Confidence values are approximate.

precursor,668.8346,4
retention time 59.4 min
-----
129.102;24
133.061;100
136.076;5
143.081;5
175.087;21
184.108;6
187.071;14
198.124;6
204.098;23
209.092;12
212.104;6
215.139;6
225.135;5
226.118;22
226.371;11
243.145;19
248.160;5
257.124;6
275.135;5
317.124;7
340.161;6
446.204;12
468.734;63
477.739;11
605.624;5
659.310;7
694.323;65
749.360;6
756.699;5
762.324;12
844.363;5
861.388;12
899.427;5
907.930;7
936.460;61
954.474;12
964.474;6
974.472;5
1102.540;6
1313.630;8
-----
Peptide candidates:
1. NKPGVYTKVC[Trioxidation]NYVNWIQQTIAAN (very low, 30%)
Measured neutral mass: 2671.309 Da
Assignments: 133.061 = y_1, 136.076 = imm Y, 187.071 = y_2-NH3, 204.098 = y_2, 225.135 = b_2-H2O, 226.118 = b_2-NH3, 243.145 = b_2, 257.124 = y_3-H2O, 275.135 = y_3, 605.624 = b_15^3, 749.360 = b_13-NH3^2, 907.930 = b_15^2, 964.474 = b_16^2

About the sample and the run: The sample under study is from Homo sapiens. Conditions of this sample: strain: HUVEC; material: endothelial cell lysate; extract: EZH2 immunoprecipitate. Cleaved with trypsin. For these measurements the instrument was Orbitrap Exploris 240 and fragmentation was done by HCD.